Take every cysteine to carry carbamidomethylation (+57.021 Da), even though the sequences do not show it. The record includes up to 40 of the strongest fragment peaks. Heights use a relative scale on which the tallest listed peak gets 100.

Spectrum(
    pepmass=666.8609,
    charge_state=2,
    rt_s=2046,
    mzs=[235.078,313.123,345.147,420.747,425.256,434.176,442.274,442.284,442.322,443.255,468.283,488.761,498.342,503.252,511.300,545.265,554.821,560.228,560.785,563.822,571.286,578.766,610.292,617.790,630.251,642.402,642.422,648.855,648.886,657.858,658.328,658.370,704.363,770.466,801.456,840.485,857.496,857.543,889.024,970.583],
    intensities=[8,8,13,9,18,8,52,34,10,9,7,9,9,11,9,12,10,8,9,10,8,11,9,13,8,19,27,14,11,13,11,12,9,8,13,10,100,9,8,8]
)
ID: TSSSISQSLPLGR (prob. 0.90)
Elemental formula: C55H97N17O21
Precursor error: +2.1 ppm
Backbone bonds with an ion: 5 of 12
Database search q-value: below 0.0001
Residues the ladder does not order: T1-S4, S8-L9, P10-R13
Ions assigned:
mz,ion
442.284,y4
642.402,y6
770.466,y7
857.496,y8
970.583,y9
425.256,y4-NH3
563.822,y11-H2O++
345.147,b4-H2O
545.265,b6-H2O
657.858,precursor-H2O++

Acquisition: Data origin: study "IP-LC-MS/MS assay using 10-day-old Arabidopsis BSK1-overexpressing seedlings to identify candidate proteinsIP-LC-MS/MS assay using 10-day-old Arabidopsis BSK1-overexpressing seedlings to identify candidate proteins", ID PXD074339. The biological material was derived from Arabidopsis thaliana. Conditions of this sample: material: seedlings; time: 10 days; extract: anti-GFP immunoprecipitation. The peptides come from proteins digested with trypsin. The peptide ions were fragmented by CID; the mass spectrometer was timsTOF Pro.